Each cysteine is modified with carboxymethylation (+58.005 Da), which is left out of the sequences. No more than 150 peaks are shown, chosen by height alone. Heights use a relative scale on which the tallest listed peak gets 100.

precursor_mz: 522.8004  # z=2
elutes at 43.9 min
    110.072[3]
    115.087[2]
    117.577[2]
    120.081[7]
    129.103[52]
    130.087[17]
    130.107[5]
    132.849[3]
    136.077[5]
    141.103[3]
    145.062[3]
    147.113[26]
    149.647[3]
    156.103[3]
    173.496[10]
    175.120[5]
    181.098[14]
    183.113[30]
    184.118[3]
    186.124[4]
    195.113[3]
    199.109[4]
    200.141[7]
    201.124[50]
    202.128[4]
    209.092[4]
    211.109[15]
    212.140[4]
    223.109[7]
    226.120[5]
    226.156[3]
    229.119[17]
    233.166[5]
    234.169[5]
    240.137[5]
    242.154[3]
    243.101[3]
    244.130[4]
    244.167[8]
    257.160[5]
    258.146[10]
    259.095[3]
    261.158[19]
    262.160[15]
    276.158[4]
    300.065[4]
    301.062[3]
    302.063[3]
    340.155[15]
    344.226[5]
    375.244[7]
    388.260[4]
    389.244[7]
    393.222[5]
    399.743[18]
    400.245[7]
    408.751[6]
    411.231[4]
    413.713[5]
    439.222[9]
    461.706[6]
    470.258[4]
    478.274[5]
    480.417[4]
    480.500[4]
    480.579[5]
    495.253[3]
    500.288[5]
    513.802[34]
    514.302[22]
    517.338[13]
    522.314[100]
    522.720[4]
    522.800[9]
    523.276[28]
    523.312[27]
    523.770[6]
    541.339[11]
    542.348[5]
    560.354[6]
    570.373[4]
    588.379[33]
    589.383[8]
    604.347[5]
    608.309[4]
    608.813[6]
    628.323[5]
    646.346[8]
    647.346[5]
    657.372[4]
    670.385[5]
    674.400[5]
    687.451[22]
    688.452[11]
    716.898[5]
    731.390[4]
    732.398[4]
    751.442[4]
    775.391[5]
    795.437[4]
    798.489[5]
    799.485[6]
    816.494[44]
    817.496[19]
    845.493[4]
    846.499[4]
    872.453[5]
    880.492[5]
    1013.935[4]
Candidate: EVEVAKLEK
ID confidence: confident, 99%
Mass error: -0.0 ppm
Matched intensity: 47%
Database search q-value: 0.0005
Taxon: Homo sapiens
Precursor neutral mass: 1043.586 Da
Order not shown by the fragments: E1-V2
Annotated peaks:
y1: 147.113
y2: 276.158
y3: 389.244
y4: 517.338
y5: 588.379
y6: 687.451
y6²⁺: 344.226
y7: 816.494
y7²⁺: 408.751
b2: 229.119
y1-H2O: 129.103
y1-NH3: 130.087
y2-H2O: 258.146
y5-H2O: 570.373
y7-H2O: 798.489
y7-H2O²⁺: 399.743
b2-H2O: 211.109
b3-H2O: 340.155
b4-H2O: 439.222
b7-H2O: 751.442
b8-H2O: 880.492
a2: 201.124
precursor-H2O²⁺: 513.802
AK internal: 200.141
y1-H2O+i: 130.107
a2+i: 202.128
y7-H2O²⁺+i: 400.245
precursor-H2O²⁺+i: 514.302
y5+i: 589.383
y6+i: 688.452
y7+i: 817.496
Probably mixed in: GKGSLGSQGAKDEPEEELQK [z=4] - b2 186.124, y3 388.260, b6 500.288, y5 646.346, y6 775.391

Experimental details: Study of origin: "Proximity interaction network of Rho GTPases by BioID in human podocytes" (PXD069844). Origin (species): Homo sapiens. Recorded for this sample: material: immortalized podocytes, streptavidin pulldown; treatment: BioID bait Cdc42; genotype: wild type. Peptides were generated by digestion with trypsin. Spectrometer: Orbitrap Fusion.